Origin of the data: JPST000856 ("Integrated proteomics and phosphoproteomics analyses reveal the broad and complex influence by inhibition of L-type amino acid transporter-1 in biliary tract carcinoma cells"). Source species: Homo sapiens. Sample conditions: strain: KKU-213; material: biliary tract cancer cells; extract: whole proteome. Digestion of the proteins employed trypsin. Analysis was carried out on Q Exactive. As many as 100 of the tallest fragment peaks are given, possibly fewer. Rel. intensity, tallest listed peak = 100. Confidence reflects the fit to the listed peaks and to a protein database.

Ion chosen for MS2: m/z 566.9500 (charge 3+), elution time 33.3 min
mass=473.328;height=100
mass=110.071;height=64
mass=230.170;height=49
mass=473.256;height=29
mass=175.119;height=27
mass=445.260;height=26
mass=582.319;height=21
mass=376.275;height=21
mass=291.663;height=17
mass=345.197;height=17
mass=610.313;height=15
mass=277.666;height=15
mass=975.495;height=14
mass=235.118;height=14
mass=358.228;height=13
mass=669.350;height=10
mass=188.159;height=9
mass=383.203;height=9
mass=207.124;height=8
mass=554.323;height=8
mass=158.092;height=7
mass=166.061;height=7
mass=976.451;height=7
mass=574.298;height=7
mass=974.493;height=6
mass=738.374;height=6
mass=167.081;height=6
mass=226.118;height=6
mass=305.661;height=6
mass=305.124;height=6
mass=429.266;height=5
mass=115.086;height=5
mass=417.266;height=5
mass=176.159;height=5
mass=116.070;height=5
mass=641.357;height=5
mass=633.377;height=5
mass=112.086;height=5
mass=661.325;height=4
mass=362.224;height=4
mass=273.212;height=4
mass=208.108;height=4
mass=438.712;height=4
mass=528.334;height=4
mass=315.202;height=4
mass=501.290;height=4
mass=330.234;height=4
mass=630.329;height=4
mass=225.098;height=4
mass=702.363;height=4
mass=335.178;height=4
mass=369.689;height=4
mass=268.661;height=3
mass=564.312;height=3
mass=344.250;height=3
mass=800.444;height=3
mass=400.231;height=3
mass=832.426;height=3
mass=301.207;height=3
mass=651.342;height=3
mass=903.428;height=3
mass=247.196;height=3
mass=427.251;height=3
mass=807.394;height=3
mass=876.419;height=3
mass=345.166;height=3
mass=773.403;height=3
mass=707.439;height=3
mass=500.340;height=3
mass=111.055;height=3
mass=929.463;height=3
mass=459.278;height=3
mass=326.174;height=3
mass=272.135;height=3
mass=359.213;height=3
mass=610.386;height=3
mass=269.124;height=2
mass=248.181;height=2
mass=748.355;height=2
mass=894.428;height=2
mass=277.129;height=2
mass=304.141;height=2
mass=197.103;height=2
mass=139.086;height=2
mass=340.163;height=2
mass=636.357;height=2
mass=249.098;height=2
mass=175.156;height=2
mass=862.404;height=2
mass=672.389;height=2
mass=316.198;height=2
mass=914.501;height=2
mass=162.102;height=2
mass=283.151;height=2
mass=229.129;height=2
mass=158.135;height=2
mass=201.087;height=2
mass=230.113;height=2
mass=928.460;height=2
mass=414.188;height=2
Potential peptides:
1) (tmt)-DQHLNNSSSSPQR	0.99
Modifications: a TMT 6/10/11-plex tag on the N-terminus | Elemental formula: C65[13C]4H112N23[15N]O26 | Matched intensity: 39% | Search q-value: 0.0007 | Species: Homo sapiens | Order not fixed by the main ion series: P11-Q12
Peak assignments: {"110.071": "H immonium", "230.170": "tag ion", "473.256": "b2", "175.119": "y1", "445.260": "a2", "582.319": "a3", "345.197": "b1", "610.313": "b3", "383.203": "y3-NH3", "158.092": "y1-NH3", "976.451": "y9", "574.298": "y5", "305.661": "b3++", "112.086": "R-NH3 immonium", "661.325": "y6", "400.231": "y3", "748.355": "y7", "862.404": "y8"}
Looks chimeric with: (tmt)-AQVSGQSAR, 2+, precursor 566.82. Ions: b2 429.266, b3 528.334, b5 672.389, b6 800.444, y8 832.426